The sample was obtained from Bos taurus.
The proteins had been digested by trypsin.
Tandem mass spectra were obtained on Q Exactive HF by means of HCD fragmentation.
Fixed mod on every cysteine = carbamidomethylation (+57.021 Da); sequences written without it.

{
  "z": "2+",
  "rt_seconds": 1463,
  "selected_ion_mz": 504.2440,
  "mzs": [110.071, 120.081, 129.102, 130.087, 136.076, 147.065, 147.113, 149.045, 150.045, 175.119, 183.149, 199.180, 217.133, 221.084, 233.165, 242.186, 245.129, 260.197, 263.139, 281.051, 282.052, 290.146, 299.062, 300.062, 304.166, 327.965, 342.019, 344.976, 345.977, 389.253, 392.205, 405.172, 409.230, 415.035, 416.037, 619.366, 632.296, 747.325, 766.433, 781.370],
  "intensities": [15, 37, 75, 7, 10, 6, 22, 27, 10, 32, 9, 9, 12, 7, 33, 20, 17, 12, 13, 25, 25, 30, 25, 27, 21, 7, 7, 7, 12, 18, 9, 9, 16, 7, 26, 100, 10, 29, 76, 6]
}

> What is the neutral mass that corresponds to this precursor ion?
Take the m/z, subtract 1.00728, multiply what remains by 2, and you get 1006.473 Da.

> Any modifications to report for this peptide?
Yes, it carries deamidation on N6.

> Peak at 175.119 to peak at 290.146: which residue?
The distance between the peaks is 115.027, which fits the residue mass of aspartate (D), 115.027.

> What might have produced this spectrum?
FIDNLN(+0.98)DR (confidence 95%)

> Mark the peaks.
120.081: imm(F), 175.119: y1, 233.165: a2, 290.146: y2, 405.172: y3, 632.296: y5, 747.325: y6